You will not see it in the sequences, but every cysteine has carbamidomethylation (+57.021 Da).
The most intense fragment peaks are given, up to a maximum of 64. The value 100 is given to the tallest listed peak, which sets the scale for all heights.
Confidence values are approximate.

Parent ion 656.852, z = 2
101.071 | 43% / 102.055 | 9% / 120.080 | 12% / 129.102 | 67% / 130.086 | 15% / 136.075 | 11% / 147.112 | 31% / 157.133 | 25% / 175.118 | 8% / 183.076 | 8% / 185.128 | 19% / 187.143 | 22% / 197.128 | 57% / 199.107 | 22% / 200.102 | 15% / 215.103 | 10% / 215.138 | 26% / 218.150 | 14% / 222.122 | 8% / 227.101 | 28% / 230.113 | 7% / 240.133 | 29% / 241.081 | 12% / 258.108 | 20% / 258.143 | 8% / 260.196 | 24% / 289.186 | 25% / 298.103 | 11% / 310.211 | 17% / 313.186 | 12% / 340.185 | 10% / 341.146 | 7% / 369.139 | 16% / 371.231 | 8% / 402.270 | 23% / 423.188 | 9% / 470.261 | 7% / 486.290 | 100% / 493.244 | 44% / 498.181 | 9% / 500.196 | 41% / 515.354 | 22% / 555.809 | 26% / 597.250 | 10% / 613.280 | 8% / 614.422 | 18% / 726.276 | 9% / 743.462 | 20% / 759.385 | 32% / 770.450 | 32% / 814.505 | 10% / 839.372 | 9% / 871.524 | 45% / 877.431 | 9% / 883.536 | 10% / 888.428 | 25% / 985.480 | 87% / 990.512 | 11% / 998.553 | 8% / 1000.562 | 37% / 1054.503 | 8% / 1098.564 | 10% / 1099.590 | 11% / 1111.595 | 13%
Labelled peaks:
- y1, 147.112
- y2, 260.196
- y4, 486.290
- y7, 759.385
- y8, 888.428
- y9, 985.480
- y9 2+, 493.244
- y10, 1098.564
- b2, 215.138
- y1-H2O, 129.102
- y1-NH3, 130.086
- y3-H2O, 371.231
- b2-H2O, 197.128
- b3-H2O, 310.211
- a2, 187.143
- int LPE, 340.185
- int PEGTD, 500.196
- int PEGTDP, 597.250
- immonium E, 102.055
Possible peptides:
#1 ITLPEGTDPELK	high, 99%
Calculated mass: 1311.6922 Da | Matched intensity: 47% | Bond coverage: 7 of 11 | Observed mass: 1311.689 Da

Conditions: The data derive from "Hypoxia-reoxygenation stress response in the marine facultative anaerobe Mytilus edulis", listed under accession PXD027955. The sample derives from Mytilus edulis. Sample conditions: material: digestive gland mitochondria; extract: phosphoprotein enrichment; treatment: normoxic control. Peptides were produced with trypsin as the protease. Data acquired on Q Exactive.